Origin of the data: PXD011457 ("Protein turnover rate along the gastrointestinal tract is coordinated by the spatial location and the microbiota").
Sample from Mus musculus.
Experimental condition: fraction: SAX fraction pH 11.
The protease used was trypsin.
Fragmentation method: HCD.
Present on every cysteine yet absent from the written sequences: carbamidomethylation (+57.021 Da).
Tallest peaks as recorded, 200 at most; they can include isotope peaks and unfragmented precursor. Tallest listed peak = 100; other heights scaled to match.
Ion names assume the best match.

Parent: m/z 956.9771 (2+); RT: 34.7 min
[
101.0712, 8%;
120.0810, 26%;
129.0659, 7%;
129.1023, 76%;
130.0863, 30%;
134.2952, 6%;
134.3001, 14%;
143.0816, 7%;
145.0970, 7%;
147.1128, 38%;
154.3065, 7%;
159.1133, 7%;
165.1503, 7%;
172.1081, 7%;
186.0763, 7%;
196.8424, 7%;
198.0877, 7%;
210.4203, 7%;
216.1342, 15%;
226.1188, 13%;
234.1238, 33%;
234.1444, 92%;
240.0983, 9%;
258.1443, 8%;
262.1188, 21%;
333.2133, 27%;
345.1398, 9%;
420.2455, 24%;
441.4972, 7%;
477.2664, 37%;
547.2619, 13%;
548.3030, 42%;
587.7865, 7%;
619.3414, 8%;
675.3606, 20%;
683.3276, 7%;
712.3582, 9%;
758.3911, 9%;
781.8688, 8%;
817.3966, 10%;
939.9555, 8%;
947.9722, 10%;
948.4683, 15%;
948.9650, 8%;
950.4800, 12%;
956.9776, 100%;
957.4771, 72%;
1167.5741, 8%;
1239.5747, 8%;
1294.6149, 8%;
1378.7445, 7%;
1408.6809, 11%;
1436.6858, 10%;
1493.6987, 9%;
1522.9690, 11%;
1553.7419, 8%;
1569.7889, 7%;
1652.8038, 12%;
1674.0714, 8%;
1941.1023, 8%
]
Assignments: immonium Q (101.0712), immonium F (120.0810), int. AG (129.0659), y(1)-H2O (129.1023), y(1)-NH3 (130.0863), int. AA (143.0816), y(1) (147.1128), y(2)-H2O (216.1342), a(2) (234.1238), y(2) (234.1444), b(2) (262.1188), y(3) (333.2133), int. QSE (345.1398), y(4) (420.2455), y(5) (477.2664), b(4) (547.2619), y(6) (548.3030), y(7) (619.3414), b(5) (675.3606), b(11)²⁺ (683.3276), b(14)-H2O²⁺ (781.8688), p-H2O²⁺ (947.9722), p-NH3²⁺ (948.4683), p-NH3²⁺+i (948.9650), b(7) (950.4800), p²⁺ (956.9776), p²⁺+i (957.4771), b(10) (1294.6149), b(12) (1436.6858), b(13) (1493.6987)
Best hit: NFERKFQSEQAAGSVSK
Est. probability: 99%
PTMs: none
Precursor error: -2.2 ppm
Share of listed intensity explained: 76%
Bond coverage: 11 of 16
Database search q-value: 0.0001
Species: Mus musculus
Observed mass: 1911.940 Da
Order taken from the database: N1-F2, E3-R4, F6-Q7, S8-Q10